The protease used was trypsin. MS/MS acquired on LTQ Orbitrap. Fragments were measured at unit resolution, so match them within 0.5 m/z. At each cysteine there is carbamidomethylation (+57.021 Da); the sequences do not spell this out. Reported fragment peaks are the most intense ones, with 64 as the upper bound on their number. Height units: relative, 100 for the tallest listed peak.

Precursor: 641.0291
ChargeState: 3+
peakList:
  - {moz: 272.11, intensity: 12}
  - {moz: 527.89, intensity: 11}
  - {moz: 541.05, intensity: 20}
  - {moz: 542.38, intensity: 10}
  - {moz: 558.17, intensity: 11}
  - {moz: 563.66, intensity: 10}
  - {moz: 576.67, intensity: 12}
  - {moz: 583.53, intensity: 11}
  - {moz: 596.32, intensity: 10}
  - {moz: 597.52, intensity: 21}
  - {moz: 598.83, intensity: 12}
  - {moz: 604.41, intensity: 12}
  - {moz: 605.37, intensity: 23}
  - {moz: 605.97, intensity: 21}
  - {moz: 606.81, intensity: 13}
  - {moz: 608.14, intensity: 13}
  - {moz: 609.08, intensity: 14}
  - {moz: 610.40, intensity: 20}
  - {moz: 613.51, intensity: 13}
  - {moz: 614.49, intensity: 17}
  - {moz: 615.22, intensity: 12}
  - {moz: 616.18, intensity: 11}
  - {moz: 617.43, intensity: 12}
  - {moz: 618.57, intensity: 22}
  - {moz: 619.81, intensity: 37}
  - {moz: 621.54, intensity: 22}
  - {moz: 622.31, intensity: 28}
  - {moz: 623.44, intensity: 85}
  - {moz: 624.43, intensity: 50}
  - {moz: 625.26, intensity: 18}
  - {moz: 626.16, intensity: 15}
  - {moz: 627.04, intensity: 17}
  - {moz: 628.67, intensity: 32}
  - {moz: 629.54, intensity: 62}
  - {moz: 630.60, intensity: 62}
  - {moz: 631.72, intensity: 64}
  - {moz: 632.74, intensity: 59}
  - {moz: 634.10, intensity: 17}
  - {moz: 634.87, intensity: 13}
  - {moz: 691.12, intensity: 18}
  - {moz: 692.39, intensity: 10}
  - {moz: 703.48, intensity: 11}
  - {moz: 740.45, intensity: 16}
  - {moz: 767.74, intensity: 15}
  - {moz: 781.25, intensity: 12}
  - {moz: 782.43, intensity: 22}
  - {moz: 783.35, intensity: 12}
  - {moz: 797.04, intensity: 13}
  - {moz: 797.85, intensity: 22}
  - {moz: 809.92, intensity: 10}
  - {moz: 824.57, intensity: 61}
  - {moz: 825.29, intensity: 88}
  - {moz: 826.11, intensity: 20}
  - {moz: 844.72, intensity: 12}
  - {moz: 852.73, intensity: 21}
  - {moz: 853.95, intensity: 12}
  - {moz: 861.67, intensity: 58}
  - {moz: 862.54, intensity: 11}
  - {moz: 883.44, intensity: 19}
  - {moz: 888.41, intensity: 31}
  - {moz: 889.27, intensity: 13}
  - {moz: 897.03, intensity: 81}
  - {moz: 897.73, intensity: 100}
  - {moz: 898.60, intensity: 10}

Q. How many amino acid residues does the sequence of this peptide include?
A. 17 amino acid residues.

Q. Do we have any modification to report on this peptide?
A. No, nothing to report.

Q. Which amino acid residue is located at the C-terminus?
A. Residue: lysine (K).

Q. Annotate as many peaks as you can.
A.
782.43 y7
883.44 y8 +T
627.04 y11(2+) +LQQ
691.12 y12(2+) +K
740.45 y13(2+) +V
797.04 y14(2+) +L
861.67 y15(2+) +E
897.03 y16(2+) +A
844.72 b15(2+)
888.41 b16(2+) +S
783.35 y7 13C

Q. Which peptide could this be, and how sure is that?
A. KAELVKLQQTYSALNSK 99%